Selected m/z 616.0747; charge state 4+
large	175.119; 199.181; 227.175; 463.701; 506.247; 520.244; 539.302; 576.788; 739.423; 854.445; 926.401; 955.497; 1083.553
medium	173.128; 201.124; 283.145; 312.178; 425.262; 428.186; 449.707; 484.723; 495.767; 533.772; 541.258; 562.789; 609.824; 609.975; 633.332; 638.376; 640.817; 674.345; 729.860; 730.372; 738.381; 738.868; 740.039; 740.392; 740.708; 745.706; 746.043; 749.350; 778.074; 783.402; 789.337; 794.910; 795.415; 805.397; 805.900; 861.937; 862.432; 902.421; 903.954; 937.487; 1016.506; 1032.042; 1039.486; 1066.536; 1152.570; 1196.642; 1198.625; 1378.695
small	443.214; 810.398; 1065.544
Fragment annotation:
175.119	y1+ +R
312.178	y2+ +H
425.262	y3+ +L
539.302	y4+ +N
638.376	y5+ +V
739.423	y6+ +T
854.445	y7+ +D
955.497	y8+ +T
1083.553	y9+ +Q
1196.642	y10+ +I
745.706	y19+++
783.402	y20+++ +L
227.175	b2+ +IL
1152.570	b10+
576.788	b10++
633.332	b11++ +L
861.937	b15++
937.487	y8-H2O+
1065.544	y9-H2O+
1066.536	y9-NH3+
533.772	y9-NH3++
795.415	b14-H2O++
903.954	b16-NH3++
199.181	a2+
173.128	int TV-CO
201.124	int TV
746.043	y19+++ iso1
862.432	b15++ iso1
Best match: ILATEDRSEHLIQTDTVNLHR
How sure: 0.99
Calculated monoisotopic mass: 2460.2721 Da; Share of listed intensity explained: 56%; Bond coverage: 13 of 20; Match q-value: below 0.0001; From protein: Ras-related protein Rab-9A (Rab9a, Q9R0M6); Position in protein: 172-192; Species: Mus musculus; Measured neutral mass: 2460.270 Da

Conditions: The sample was prepared from Mus musculus. Proteins were subjected to digestion with trypsin. Peptides were fragmented with HCD and the spectra were recorded on Orbitrap Exploris 480.